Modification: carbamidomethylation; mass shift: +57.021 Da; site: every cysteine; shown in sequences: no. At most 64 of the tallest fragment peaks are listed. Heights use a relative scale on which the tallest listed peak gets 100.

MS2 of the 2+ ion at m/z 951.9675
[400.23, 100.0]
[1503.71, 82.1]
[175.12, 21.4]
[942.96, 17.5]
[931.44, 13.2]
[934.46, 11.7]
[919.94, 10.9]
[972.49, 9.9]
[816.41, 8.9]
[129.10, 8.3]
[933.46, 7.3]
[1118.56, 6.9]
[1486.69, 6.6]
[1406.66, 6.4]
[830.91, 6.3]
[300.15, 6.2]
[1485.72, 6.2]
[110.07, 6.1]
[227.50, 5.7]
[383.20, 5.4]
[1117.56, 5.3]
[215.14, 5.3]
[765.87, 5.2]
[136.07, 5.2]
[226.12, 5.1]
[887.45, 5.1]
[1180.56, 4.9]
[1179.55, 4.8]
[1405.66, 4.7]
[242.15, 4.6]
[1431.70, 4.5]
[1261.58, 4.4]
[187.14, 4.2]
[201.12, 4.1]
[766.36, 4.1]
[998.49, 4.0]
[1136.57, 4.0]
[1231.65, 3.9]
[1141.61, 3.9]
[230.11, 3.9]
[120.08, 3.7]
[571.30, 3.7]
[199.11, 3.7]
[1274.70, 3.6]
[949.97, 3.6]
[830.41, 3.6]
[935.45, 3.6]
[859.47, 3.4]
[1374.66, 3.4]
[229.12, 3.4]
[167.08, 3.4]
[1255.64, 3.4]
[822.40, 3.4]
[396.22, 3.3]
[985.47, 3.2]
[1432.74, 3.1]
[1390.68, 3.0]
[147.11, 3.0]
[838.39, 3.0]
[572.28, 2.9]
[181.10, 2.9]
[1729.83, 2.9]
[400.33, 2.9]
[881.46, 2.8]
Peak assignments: no ion series assigned
Sequence: no peptide assigned
Neutral mass: 1901.920 Da

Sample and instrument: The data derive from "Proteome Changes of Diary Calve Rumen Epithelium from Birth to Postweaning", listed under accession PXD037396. The sample under study is from Bos taurus. Conditions of this sample: strain: Holstein; material: rumen epithelium. Proteolytic enzyme: trypsin. Setup: Q Exactive HF, HCD.